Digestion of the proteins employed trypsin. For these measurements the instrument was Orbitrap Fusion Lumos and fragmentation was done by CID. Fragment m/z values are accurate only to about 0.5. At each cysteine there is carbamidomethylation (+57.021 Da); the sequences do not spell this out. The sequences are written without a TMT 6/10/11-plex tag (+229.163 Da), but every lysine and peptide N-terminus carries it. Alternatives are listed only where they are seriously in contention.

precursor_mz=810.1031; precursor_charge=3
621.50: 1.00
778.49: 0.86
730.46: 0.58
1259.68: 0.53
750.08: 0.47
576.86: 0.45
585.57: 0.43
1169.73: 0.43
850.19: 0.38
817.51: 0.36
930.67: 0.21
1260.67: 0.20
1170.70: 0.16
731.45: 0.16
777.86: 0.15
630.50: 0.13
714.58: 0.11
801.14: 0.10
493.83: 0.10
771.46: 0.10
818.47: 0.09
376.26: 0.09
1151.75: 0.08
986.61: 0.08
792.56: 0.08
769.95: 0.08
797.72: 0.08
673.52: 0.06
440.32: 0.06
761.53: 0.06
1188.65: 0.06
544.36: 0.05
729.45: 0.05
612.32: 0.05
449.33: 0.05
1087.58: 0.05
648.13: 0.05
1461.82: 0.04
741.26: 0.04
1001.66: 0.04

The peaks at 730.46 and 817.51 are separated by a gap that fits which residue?
With a residue mass of 87.03, serine (S) matches the gap of 87.05.

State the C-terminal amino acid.
Lysine, i.e. K.

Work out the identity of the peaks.
m/z 376.26: y_1 +K
m/z 730.46: y_4 +PQE
m/z 817.51: y_5 +S
m/z 930.67: y_6 +L
m/z 1001.66: y_7 +A
m/z 1169.73: y_9 +PA
m/z 585.57: y_9(2+)
m/z 771.46: b_5
m/z 986.61: b_8 +SGA
m/z 493.83: b_8(2+)
m/z 1087.58: b_9 +T
m/z 544.36: b_9(2+)
m/z 1188.65: b_10 +T
m/z 1259.68: b_11 +A
m/z 630.50: b_11(2+)
m/z 714.58: b_13(2+) +PA
m/z 750.08: b_14(2+) +A
m/z 850.19: b_16(2+) +LS
m/z 1151.75: y_9-18
m/z 731.45: y_4 isotope
m/z 818.47: y_5 isotope
m/z 1170.70: y_9 isotope
m/z 1260.67: b_11 isotope

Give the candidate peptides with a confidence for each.
TDEPVSGATTAPAALSPQEK [99%]

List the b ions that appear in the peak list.
b5, b8, b9, b10, b11, b13, b14 and b16.